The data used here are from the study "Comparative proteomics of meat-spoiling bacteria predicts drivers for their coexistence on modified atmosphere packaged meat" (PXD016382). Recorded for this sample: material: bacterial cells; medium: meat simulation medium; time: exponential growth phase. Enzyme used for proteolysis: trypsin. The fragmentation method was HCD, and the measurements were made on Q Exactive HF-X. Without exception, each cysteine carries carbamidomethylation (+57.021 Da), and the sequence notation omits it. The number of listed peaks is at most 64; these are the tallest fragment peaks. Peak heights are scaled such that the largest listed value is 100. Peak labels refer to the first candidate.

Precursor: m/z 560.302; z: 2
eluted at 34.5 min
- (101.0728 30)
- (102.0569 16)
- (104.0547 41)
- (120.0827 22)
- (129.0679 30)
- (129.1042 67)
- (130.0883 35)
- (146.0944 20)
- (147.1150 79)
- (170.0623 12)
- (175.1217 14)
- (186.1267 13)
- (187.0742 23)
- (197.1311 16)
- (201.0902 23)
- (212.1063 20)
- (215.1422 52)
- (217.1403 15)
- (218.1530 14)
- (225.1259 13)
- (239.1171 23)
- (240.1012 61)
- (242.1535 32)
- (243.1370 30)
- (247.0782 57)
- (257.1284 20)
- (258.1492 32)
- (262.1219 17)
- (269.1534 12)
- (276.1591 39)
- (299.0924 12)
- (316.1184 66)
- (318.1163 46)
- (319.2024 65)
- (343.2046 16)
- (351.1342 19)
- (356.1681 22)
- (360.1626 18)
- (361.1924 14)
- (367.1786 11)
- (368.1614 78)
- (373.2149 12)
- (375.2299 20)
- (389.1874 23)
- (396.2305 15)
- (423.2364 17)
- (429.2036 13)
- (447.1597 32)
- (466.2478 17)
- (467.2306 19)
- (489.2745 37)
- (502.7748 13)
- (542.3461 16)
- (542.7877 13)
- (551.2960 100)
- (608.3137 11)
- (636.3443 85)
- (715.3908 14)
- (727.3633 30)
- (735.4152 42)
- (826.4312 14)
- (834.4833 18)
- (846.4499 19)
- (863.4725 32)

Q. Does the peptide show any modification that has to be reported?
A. Nope.

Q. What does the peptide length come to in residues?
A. Length: 9 residues.

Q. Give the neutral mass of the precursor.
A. 1118.589 Da, obtained as 2 × (m/z − 1.00728).

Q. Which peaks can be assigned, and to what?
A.
mz,ion
147.1150,y1
276.1591,y2
375.2299,y3
489.2745,y4
636.3443,y5
735.4152,y6
863.4725,y7
257.1284,b2
129.1042,y1-H2O
130.0883,y1-NH3
258.1492,y2-H2O
846.4499,y7-NH3
423.2364,y7-H2O++
239.1171,b2-H2O
240.1012,b2-NH3
367.1786,b3-H2O
368.1614,b3-NH3
466.2478,b4-H2O
467.2306,b4-NH3
727.3633,b6-H2O
826.4312,b7-H2O
101.0728,a1
551.2960,p-H2O++
262.1219,internal-FN
361.1924,internal-VFN
102.0569,E immonium
120.0827,F immonium

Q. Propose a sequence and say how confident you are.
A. QQQVFNVEK
Conf.: high, 99%

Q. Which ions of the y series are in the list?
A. y1, y2, y3, y4, y5, y6 and y7.

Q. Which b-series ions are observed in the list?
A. b2.

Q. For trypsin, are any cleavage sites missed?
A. The peptide contains none.